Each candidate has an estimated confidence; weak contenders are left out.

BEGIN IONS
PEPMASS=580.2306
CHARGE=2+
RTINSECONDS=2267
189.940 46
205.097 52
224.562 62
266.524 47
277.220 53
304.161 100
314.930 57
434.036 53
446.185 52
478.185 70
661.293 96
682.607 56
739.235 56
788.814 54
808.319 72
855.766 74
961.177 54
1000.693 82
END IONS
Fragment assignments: 304.161 y2, 661.293 y6, 808.319 y7, 478.185 y8(2+), 205.097 b2, 446.185 y8-CH4SO(2+)
Suggested sequence: GFM(ox)M(ox)GANDER
Match probability: 0.90
Mods: oxidation on M3 and oxidation on M4
Molecular formula: C45H70N14O18S2
Intensity explained: 39%
Cleavages seen: 4 of 9
Source protein: ATP-dependent zinc metalloprotease FtsH (ftsH-1, Q8KG41)
Position in protein: 308-317
Neutral mass: 1158.447 Da

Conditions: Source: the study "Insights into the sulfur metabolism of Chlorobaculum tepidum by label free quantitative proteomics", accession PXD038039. Biological source: Chlorobaculum tepidum TLS. Experimental condition: material: whole cell lysate; time: 20 hours post incubation. The digestion used trypsin. The peptide ions were fragmented by HCD.